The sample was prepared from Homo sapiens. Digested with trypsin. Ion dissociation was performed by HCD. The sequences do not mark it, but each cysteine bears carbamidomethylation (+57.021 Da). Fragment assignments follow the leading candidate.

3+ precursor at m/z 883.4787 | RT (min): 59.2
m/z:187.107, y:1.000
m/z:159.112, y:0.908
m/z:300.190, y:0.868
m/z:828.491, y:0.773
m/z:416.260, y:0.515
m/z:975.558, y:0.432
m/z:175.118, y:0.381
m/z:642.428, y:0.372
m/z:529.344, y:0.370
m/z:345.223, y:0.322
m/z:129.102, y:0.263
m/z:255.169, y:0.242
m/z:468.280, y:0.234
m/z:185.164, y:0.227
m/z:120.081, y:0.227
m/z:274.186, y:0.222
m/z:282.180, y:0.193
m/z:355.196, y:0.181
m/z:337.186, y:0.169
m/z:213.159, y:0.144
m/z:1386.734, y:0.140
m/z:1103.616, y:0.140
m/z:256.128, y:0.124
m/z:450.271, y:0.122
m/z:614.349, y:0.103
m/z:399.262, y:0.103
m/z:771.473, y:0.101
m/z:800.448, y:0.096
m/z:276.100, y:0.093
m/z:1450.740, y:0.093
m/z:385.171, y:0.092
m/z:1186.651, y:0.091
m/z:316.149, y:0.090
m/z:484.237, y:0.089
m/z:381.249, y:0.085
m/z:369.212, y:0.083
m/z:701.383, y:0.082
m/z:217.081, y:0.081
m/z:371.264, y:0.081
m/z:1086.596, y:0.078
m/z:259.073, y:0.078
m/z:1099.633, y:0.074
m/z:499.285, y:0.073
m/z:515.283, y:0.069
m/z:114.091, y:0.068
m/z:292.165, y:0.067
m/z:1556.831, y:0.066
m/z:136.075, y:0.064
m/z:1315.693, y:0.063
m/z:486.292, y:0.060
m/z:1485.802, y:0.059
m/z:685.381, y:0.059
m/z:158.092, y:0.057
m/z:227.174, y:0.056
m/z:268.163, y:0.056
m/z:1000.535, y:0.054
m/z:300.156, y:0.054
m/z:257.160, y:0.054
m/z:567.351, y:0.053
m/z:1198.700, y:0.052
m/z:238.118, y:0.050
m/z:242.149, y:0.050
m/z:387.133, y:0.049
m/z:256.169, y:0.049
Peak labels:
b2 187.107
a2 159.112
b3 300.190
y8 828.491
y4 416.260
y9 975.558
y1 175.118
y6 642.428
y5 529.344
y3 345.223
b5-H2O 468.280
internal VL-CO 185.164
imm(F) 120.081
y2 274.186
b3-H2O 282.180
internal VL 213.159
y13-CH4SO 1386.734
y10 1103.616
b4 399.262
y7 771.473
internal M[Oxidation]Q 276.100
y13 1450.740
y11-CH4SO 1186.651
internal VSE 316.149
b4-H2O 381.249
internal SE 217.081
a4 371.264
y10-NH3 1086.596
b11 1099.633
y15-CH4SO 1556.831
y12-CH4SO 1315.693
b5 486.292
y14-CH4SO 1485.802
y1-NH3 158.092
internal LL 227.174
internal VAE 300.156
y2-NH3 257.160
b6-H2O 567.351
b12 1198.700
internal AVA 242.149
Likeliest peptide: SVLVSVSEVKAVAEM[Oxidation]QFGELLAAVR
Reliability: 99%
Backbone bonds with an ion: 16 of 24
Protein match: Tripartite motif-containing protein 16 (TRIM16, O95361)